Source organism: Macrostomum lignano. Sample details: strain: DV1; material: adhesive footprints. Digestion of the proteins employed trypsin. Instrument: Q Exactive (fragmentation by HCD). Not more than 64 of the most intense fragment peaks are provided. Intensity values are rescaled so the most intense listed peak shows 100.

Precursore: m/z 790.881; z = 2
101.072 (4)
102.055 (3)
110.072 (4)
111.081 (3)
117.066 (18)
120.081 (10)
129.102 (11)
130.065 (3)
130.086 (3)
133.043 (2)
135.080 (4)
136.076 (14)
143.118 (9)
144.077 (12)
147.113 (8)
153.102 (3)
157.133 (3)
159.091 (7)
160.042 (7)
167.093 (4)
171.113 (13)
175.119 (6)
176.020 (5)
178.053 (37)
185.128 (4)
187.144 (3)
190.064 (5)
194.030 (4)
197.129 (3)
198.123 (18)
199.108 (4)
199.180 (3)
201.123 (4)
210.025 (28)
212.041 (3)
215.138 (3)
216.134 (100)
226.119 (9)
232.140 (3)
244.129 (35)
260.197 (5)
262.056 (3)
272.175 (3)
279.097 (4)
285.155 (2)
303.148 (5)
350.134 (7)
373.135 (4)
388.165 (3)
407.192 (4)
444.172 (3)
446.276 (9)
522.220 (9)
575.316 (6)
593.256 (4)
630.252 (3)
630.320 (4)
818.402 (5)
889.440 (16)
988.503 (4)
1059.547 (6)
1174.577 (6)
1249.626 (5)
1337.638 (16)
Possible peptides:
1. (cam)-SVYDAVANEEWLK (65%)
2. anything else (35%)
Observed mass: 1579.747 Da
Fragment ions: 216.134 [a2], 244.129 [b2], 117.066 [a1], 889.440 [y7], 1337.638 [y11], 136.076 [imm(Y)], 171.113 [internal-AV], 129.102 [y1-18], 522.220 [b4], 446.276 [y3], 143.118 [internal-AV-28], 226.119 [b2-18], 147.113 [y1], 159.091 [imm(W)], 350.134 [internal-YDA], 1059.547 [y9], 1174.577 [y10], 575.316 [y4], 818.402 [y6], 260.197 [y2], 279.097 [internal-YD], 593.256 [b5], 988.503 [y8], 407.192 [b3], 373.135 [internal-NEE], 130.086 [y1-17], 444.172 [internal-ANEE], 102.055 [imm(E)], 285.155 [internal-VAN]